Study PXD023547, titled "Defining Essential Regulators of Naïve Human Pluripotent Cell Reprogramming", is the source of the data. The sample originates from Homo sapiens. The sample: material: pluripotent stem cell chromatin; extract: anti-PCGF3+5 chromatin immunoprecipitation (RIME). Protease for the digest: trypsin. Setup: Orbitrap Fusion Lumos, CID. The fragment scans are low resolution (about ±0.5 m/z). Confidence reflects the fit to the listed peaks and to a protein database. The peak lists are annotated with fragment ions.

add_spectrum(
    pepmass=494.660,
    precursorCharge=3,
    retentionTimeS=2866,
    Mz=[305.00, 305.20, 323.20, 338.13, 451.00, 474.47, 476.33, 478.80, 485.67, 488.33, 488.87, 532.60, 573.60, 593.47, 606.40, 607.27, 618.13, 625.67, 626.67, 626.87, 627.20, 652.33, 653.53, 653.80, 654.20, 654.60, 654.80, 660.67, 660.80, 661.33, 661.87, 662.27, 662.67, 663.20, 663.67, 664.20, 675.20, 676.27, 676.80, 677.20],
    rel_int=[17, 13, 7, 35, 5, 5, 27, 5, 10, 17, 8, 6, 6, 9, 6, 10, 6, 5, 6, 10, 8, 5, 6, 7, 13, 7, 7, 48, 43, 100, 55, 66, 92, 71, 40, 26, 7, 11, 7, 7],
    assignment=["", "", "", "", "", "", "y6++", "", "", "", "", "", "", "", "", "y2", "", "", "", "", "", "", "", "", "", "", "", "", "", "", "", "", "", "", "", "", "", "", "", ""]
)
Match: (tmtpro)-LLSISGK(tmtpro)R
Confidence: 0.90
Chemical formula: C54[13C]14H122N14[15N]4O17 | Calculated mass: 1480.9586 Da | Backbone bonds with an ion: 2 of 7